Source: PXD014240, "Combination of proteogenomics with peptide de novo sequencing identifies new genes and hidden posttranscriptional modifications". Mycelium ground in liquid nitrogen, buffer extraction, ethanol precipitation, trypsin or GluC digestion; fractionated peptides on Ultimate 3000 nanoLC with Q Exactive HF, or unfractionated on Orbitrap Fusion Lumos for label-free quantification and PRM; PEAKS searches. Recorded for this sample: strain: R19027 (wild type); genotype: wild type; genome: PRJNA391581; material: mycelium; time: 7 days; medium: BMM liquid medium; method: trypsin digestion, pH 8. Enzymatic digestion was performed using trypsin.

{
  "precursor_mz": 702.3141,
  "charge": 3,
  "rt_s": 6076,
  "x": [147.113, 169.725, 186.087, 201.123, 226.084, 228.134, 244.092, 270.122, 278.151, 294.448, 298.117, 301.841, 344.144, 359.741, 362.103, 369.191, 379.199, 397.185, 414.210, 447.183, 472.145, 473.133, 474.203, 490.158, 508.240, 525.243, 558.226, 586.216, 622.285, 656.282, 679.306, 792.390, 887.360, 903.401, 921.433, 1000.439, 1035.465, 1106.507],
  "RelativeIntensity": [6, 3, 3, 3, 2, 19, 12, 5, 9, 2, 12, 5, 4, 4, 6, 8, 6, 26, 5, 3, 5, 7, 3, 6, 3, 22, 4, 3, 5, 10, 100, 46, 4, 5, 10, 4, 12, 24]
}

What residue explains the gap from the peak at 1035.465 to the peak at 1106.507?
Subtraction gives 71.042, which matches the residue mass of alanine (A) (71.037).

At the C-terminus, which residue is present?
Lysine (K).

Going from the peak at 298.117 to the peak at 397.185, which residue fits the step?
Gap: 99.068 | Match: valine (V) | Residue mass: 99.068

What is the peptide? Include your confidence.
{"[Gln->pyro-Glu]-QWVQMDDIANELGNETMK": "high"}

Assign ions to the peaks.
147.113 y1, 186.087 int(AN), 228.134 int(VQ), 244.092 int(NE), 270.122 a2, 278.151 y2, 298.117 b2, 344.144 int(DDI), 362.103 int(MDD), 369.191 a3, 379.199 y3, 397.185 b3, 414.210 int(WVQ), 490.158 int(QMDD), 508.240 y4, 525.243 b4, 622.285 y5, 656.282 b5, 679.306 y6, 792.390 y7, 921.433 y8, 1035.465 y9, 1106.507 y10